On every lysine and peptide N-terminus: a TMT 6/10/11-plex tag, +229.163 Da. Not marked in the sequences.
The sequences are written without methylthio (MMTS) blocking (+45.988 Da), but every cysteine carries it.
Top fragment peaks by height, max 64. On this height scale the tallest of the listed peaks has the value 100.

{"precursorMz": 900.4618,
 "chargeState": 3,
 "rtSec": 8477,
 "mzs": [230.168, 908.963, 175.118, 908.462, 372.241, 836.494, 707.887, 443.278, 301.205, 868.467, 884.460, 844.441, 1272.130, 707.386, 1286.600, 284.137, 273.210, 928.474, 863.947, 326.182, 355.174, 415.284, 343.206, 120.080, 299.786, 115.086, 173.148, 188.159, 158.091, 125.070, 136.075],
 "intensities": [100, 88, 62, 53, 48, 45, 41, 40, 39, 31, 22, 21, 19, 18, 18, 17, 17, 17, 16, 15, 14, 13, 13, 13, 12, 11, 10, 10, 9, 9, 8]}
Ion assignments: 175.118 y1 +R; 343.206 y3 +PA; 844.441 y7; 1286.600 y11; 908.462 y14 2+ +GKD; 301.205 b1 +A; 372.241 b2 +A; 443.278 b3 +A; 884.460 b7; 707.386 b10 2+ +GKD; 863.947 b13 2+ +TPD; 928.474 b14 2+ +E; 158.091 y1-NH3; 326.182 y3-NH3; 273.210 a1; 415.284 a3; 284.137 internal PW; 355.174 internal PWA; 120.080 Imm-F; 230.168 tag ion; 908.963 y14 2+ isotope
Hits:
1. AAATQPDGKDTPDEPWAFPAR | 0.90
Mass error: -4.5 ppm | Backbone bonds with an ion: 9 of 20 | Order not fixed by the main ion series: T4-D7, G8-D10, T11-D13, P15-F18, P19-A20

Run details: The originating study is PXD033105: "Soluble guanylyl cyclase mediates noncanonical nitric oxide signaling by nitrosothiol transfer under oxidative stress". The study covers Mus musculus and Rattus norvegicus. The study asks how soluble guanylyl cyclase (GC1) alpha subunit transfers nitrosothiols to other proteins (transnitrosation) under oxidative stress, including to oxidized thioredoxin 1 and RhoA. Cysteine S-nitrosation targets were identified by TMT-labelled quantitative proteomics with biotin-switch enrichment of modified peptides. Protease: trypsin. MS instrument: Q Exactive HF.